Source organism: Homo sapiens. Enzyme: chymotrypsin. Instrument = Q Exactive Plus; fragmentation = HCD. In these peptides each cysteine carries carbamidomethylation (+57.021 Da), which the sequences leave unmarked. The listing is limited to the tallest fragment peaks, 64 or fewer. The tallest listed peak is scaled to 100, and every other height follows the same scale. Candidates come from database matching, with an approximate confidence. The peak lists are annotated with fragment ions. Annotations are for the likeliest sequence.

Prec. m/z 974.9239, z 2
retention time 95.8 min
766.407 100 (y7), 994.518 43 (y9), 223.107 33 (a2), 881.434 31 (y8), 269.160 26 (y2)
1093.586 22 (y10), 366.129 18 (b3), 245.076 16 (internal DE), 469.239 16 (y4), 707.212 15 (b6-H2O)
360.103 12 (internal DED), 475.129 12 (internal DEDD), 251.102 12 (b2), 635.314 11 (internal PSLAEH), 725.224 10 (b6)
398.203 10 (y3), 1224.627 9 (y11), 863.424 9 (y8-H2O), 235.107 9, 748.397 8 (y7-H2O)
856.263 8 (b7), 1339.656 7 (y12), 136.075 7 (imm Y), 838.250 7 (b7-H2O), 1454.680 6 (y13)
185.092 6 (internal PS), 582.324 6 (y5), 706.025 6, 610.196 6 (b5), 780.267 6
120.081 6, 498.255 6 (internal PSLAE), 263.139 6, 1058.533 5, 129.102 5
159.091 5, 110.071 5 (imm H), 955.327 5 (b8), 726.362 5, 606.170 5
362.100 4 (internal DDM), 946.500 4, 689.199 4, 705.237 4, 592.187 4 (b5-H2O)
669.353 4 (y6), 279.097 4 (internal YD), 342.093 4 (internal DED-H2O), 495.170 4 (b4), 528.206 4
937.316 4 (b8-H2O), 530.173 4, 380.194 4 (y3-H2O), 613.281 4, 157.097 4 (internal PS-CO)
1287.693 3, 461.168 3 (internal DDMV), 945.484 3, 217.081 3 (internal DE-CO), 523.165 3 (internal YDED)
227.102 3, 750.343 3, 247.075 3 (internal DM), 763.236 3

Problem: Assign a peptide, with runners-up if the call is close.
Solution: SYDEDDMVLDPSLAEHL
Probability: 0.99

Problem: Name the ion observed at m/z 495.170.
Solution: The peak at m/z 495.170 comes from b4, that is, the first 4 residues (SYDE), charge 1+.

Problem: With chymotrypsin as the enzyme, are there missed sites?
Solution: 3, namely after Y2, L9 and L13.

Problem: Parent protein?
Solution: Ubiquitin carboxyl-terminal hydrolase 5 (USP5, P45974), residues 260 to 276.

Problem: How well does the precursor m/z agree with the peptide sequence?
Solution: By calculation the m/z is 974.9277, which means an error of -3.9 ppm.